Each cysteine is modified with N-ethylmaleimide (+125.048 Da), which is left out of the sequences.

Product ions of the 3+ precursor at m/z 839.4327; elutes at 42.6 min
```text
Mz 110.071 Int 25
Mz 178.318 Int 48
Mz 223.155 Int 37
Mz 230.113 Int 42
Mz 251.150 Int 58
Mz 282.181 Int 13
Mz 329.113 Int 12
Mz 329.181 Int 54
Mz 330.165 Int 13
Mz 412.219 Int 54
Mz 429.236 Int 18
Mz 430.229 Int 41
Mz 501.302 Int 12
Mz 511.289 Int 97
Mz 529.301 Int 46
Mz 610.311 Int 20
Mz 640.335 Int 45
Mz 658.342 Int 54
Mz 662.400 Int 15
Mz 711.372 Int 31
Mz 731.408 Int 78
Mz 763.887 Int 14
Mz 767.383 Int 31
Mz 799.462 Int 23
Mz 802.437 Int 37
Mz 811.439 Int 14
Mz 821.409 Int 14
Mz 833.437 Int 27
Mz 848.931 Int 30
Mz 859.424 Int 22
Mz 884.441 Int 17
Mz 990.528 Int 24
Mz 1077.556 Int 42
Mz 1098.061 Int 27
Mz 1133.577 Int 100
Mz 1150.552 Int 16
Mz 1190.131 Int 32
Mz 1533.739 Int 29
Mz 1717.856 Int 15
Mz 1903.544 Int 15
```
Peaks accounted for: 731.408 [y7+], 802.437 [y8+], 990.528 [y10+], 1077.556 [y11+], 1533.739 [y16+], 767.383 [y16++], 1717.856 [y18+], 859.424 [y18++], 1098.061 [y22++], 1133.577 [y23++], 1190.131 [y24++], 251.150 [b2+], 662.400 [b6+], 799.462 [b7+], 763.887 [b15++], 711.372 [b14-H2O++], 848.931 [b17-H2O++], 884.441 [b18-H2O++], 223.155 [a2+], 833.437 [prec-H2O+++], 110.071 [imm. H]
Top candidate: HLAILNHPSPNSSASSTAPSSTLAR (very likely, 90%)
Mods: none; Elemental formula: C106H174N34O37; Monoisotopic mass: 2515.2779 Da; Explained intensity: 53%; Bond coverage: 10 of 24; Organism: Rhodotorula toruloides; Measured neutral mass: 2515.276 Da; Residues the ladder does not order: I4-N6, P8-S9, P10-A14, S16-T17, P19-R25

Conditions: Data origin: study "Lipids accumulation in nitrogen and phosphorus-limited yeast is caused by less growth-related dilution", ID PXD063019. Species listed for the study: Yarrowia lipolytica and Rhodotorula toruloides. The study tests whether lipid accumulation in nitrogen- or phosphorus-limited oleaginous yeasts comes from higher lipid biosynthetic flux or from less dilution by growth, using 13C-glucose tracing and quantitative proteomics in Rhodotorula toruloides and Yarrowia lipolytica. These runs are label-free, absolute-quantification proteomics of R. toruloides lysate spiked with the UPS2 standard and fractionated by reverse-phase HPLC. Sample conditions: strain: IFO0880; material: cells; method: label-free data-dependent acquisition, Orbitrap Fusion Lumos. Proteolysis: trypsin. Ions fragmented via HCD.